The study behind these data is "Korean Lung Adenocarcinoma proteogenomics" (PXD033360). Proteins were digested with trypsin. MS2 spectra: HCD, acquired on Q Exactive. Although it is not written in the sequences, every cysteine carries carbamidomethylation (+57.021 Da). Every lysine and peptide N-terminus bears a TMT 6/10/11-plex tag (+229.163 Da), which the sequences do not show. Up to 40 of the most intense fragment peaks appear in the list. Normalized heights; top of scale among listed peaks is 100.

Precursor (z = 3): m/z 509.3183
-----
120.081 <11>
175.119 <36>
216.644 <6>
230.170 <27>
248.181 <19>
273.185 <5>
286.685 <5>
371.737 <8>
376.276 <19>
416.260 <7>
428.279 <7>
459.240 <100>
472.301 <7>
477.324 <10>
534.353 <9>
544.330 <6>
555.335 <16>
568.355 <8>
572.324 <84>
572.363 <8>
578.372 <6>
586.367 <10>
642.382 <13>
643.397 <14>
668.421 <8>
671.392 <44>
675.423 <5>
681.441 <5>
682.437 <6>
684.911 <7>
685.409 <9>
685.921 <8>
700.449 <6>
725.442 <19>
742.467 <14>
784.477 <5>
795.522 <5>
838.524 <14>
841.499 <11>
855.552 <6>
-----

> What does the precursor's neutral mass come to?
1524.933 Da, from (m/z − 1.00728) × 3.

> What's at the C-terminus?
Arginine (R).

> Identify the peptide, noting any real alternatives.
GGDLVLGLGALRR (confident, 99%)

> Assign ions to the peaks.
m/z 175.119: y1
m/z 230.170: cleaved tag
m/z 286.685: y5²⁺
m/z 371.737: y7²⁺
m/z 428.279: y8²⁺
m/z 459.240: b3
m/z 534.353: y10²⁺
m/z 544.330: a4
m/z 555.335: y5-NH3
m/z 572.324: b4
m/z 572.363: y5
m/z 643.397: a5
m/z 668.421: y6-NH3
m/z 671.392: b5
m/z 725.442: y7-NH3
m/z 742.467: y7
m/z 784.477: b6
m/z 838.524: y8-NH3
m/z 841.499: b7
m/z 855.552: y8

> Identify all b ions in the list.
b3, b4, b5, b6 and b7.